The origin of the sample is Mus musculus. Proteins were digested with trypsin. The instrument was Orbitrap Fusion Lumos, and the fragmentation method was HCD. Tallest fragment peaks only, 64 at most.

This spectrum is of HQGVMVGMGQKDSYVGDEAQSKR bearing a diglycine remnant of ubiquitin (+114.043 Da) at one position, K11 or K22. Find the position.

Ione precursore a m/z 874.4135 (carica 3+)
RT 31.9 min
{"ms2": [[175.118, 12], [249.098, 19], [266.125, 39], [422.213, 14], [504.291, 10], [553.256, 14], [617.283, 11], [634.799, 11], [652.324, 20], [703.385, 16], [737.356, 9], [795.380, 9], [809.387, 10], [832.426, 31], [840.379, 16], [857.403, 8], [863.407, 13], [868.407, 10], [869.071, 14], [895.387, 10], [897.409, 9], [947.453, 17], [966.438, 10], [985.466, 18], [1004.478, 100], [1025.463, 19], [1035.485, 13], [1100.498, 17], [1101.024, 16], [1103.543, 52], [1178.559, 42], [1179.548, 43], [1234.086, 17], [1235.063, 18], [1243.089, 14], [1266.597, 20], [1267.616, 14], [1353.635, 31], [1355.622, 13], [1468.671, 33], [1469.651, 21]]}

The modification must be on K22, not on K11, to fit y8+ at 1004.478, y9+ at 1103.543 and y12+ at 1468.671. K22 is the modified position, so the peptide reads HQGVMVGMGQKDSYVGDEAQSK(+114.04)R.

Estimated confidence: 99%
Fragment matches:
175.118,y1+
249.098,b2-NH3+
266.125,b2+
422.213,b4+
504.291,y3+
553.256,b5+
634.799,b12++
652.324,b6+
703.385,y5+
809.387,b15++
832.426,y6+
840.379,b8+
868.407,parent-H2O+++
895.387,b17++
897.409,b9+
947.453,y7+
985.466,y17++
1004.478,y8+
1025.463,b10+
1100.498,y19++
1103.543,y9+
1178.559,y21++
1234.086,y22-NH3++
1266.597,y10+
1353.635,y11+
1355.622,b13+
1468.671,y12+